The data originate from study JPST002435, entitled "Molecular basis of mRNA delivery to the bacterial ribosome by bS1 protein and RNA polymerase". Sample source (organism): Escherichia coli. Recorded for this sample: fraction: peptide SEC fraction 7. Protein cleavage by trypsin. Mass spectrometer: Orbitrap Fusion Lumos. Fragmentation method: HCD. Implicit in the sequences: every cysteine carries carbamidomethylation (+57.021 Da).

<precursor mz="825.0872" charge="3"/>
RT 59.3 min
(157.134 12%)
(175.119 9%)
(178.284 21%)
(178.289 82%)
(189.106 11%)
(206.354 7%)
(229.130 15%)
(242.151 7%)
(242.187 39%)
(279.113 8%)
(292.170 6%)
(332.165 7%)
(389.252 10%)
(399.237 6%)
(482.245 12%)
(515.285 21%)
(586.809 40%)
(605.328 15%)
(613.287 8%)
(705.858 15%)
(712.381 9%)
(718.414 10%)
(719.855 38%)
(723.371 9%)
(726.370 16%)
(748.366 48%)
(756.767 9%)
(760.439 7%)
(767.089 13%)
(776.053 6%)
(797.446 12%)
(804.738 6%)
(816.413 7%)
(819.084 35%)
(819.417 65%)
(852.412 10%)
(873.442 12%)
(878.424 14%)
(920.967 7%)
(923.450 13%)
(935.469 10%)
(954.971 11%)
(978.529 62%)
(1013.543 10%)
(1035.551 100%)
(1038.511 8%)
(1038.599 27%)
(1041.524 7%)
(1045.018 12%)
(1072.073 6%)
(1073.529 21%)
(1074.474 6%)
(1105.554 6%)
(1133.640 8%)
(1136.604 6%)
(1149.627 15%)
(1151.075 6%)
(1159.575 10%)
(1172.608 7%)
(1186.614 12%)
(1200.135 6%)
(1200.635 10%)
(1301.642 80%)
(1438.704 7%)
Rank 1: RIETLFTN[Ammonia-loss]DLDHGPYISETLR, moderate
Precursor neutral mass: 2472.240 Da
Peaks accounted for: 1035.551 (y9+); 1301.642 (b11+); 819.417 (prec-NH3+++); 978.529 (y8+); 748.366 (b13++); 586.809 (y10++); 719.855 (b12++); 819.084 (prec-H2O+++); 1073.529 (b9+); 605.328 (y5+); 878.424 (b15++); 1186.614 (b10+); 389.252 (y3+); 718.414 (y6+); 175.119 (y1+); 1438.704 (b12+); 1172.608 (y10+); 760.439 (b6+); 399.237 (b3+)